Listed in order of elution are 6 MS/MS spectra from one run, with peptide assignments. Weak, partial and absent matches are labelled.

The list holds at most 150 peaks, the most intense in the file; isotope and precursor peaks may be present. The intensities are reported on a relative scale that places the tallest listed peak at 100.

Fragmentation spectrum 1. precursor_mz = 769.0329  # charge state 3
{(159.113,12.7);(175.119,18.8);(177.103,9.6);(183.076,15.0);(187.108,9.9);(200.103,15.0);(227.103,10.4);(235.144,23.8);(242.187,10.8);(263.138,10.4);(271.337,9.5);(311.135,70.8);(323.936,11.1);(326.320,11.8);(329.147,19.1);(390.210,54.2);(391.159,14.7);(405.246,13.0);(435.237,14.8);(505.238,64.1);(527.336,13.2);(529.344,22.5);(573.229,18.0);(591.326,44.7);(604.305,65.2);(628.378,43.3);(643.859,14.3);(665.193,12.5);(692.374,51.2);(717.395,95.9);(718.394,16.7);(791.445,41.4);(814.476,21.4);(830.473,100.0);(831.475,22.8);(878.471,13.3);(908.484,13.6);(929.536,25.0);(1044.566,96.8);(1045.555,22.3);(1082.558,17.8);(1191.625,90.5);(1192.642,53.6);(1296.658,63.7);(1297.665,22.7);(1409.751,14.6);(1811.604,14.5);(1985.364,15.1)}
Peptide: VYSESAC[+57.0215]SPELGFSVTGVIM[+15.9949]R, 0.90
Calculated mass: 2304.0766 Da | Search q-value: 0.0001
Annotation: 175.119 (y1), 235.144 (a2), 263.138 (b2), 435.237 (y3), 591.326 (y5), 628.378 (y6-CH4SO), 692.374 (y6), 791.445 (y7), 814.476 (y8-CH4SO), 878.471 (y8), 1082.558 (y10)

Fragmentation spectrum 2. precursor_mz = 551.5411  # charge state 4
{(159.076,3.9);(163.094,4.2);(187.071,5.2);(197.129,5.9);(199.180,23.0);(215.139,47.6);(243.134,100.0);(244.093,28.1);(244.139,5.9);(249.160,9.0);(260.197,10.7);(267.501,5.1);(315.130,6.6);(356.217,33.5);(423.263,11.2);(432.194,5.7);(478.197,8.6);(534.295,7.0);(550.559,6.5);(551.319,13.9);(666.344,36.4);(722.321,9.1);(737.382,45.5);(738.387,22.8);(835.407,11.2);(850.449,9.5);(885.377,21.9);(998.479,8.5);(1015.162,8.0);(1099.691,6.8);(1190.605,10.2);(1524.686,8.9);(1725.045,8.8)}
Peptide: IELIGNENHGLYLADQYIK, 0.90
Calculated mass: 2202.1321 Da | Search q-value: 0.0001
Annotation: 159.076 (int. AD-CO), 187.071 (int. AD), 215.139 (a2), 243.134 (b2), 244.093 (int. NE), 244.139 (b2 13C), 260.197 (y2), 315.130 (int. ADQ), 356.217 (b3), 423.263 (y3), 534.295 (y4-NH3), 666.344 (y5), 737.382 (y6), 738.387 (y6 13C), 1190.605 (b11)

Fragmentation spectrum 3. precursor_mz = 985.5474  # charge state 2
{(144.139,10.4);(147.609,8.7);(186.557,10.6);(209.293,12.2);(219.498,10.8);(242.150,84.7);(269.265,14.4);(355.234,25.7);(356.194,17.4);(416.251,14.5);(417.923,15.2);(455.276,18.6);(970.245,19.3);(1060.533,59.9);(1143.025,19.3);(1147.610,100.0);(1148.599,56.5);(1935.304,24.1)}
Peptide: LQILQNIPAYALSEPTAK, 0.60; or something unlisted, 0.40
Annotation: 242.150 (b2), 355.234 (b3), 356.194 (int. LQN), 416.251 (y4), 1147.610 (y11)

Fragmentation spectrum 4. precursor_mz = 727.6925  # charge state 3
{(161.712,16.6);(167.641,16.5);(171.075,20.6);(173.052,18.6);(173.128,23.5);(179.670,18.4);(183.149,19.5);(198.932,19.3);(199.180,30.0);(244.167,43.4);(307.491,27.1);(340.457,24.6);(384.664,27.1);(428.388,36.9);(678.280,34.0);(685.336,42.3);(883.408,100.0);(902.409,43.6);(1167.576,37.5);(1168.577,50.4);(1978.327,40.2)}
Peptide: RDGGWIESIGYYNPLSEPK, 0.60; or something unlisted, 0.40
Annotation: 244.167 (y2), 685.336 (b6), 883.408 (b8-H2O), 1167.576 (y10), 1168.577 (y10 13C)

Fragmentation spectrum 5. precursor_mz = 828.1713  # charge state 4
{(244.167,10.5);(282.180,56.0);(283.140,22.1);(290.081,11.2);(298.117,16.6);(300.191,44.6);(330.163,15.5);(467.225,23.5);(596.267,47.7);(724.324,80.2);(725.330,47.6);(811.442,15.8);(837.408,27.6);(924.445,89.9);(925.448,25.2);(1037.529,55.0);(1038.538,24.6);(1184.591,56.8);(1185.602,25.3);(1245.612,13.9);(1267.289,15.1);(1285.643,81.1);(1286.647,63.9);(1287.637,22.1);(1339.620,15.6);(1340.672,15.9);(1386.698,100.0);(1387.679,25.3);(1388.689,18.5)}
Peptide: IVSIEC[+57.0215]GNKPLSLFNNHTTFLSIQEYER, 0.90
Calculated mass: 3308.6500 Da | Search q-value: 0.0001
Annotation: 282.180 (b3-H2O), 290.081 (int. EC[+57.0215]), 300.191 (b3), 330.163 (int. SIE), 467.225 (y3), 596.267 (y4), 724.324 (y5), 725.330 (y5 13C), 837.408 (y6), 924.445 (y7), 925.448 (y7 13C), 1037.529 (y8), 1038.538 (y8 13C), 1184.591 (y9), 1185.602 (y9 13C), 1285.643 (y10), 1286.647 (y10 13C), 1386.698 (y11)

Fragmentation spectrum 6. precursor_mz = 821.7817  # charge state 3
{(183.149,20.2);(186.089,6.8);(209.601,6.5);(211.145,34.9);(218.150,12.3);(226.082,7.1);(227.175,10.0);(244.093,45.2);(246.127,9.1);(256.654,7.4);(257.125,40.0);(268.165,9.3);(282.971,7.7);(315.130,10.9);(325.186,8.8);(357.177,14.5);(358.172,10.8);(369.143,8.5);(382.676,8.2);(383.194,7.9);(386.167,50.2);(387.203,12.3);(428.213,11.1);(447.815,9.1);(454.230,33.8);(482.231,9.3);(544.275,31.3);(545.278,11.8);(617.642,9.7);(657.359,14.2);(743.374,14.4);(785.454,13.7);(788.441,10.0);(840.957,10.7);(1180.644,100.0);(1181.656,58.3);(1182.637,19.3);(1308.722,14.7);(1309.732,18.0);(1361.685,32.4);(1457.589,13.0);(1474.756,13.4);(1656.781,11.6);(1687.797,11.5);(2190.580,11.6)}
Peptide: AANELPLGFELKPNLIGAYAYAK, 0.90
Calculated mass: 2462.3209 Da | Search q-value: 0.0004
Annotation: 218.150 (y2), 257.125 (b3), 268.165 (int. PLG), 315.130 (int. ANE), 325.186 (int. PNL), 357.177 (int. NEL), 358.172 (a4), 369.143 (b4-NH3), 386.167 (b4), 428.213 (int. ANEL), 454.230 (int. NELP), 482.231 (b5-NH3), 544.275 (int. PLGFE), 545.278 (int. PLGFE 13C), 657.359 (int. PLGFEL), 743.374 (y7), 840.957 (y15-NH3++), 1180.644 (y11), 1181.656 (y11 13C), 1308.722 (y12), 1309.732 (y12 13C)

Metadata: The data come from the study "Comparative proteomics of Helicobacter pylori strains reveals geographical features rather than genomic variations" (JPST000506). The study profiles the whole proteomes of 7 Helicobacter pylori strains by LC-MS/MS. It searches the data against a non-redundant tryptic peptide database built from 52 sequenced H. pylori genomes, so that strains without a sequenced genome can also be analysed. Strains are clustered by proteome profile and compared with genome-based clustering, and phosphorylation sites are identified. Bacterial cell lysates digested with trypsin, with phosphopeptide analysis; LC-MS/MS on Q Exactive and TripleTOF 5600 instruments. Sample details: organism: Helicobacter pylori. Enzyme: trypsin.